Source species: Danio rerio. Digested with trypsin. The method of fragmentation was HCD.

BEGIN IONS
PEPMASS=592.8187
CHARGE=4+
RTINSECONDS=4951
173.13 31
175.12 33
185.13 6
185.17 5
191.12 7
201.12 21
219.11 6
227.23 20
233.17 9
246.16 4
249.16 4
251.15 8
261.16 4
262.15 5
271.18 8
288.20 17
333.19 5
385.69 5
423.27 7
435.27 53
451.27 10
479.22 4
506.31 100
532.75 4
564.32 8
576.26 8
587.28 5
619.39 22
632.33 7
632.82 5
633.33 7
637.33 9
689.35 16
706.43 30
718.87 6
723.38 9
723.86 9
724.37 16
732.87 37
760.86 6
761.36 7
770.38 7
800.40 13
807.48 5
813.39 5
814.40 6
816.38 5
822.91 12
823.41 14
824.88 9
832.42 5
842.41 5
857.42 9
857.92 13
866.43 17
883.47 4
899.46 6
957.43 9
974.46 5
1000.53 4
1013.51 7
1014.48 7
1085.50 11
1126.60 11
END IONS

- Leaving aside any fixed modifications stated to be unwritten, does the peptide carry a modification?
  Modifications to report: none.

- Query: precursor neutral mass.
  Taking the proton mass 1.00728 off the m/z and then multiplying by 4 gives 2367.246 Da.

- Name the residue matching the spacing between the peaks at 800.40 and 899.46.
  Observed difference: 99.06. Matching residue: valine (V). Residue mass: 99.07.

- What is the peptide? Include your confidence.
  1. SLLHGEYVNLHNSPTSLAFLR 0.99

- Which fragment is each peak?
  173.13 -> a2 | 175.12 -> y1 | 185.13 -> int LA | 191.12 -> int AF-CO | 201.12 -> b2 | 219.11 -> int AF | 233.17 -> int FL-CO | 251.15 -> int LH | 261.16 -> int FL | 271.18 -> y2-NH3 | 288.20 -> y2 | 423.27 -> a4 | 435.27 -> y3 | 451.27 -> b4 | 506.31 -> y4 | 619.39 -> y5 | 632.33 -> b11++ | 637.33 -> b6 | 689.35 -> b12++ | 706.43 -> y6 | 723.38 -> y19+++ | 723.86 -> b13-H2O++ | 732.87 -> b13++ | 800.40 -> b7 | 807.48 -> y7 | 822.91 -> b15-H2O++ | 823.41 -> b15-H2O++ 13C | 866.43 -> b16-H2O++ | 899.46 -> b8 | 1013.51 -> b9 | 1126.60 -> b10

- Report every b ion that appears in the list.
  b2, b4, b6, b7, b8, b9, b10, b11, b12 and b13.

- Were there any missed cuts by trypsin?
  Count: 0.

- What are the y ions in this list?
  y1, y2, y3, y4, y5, y6, y7 and y19.

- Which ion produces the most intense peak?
  The peak at m/z 506.31 belongs to y4, i.e. the last 4 residues (AFLR), charge 1+.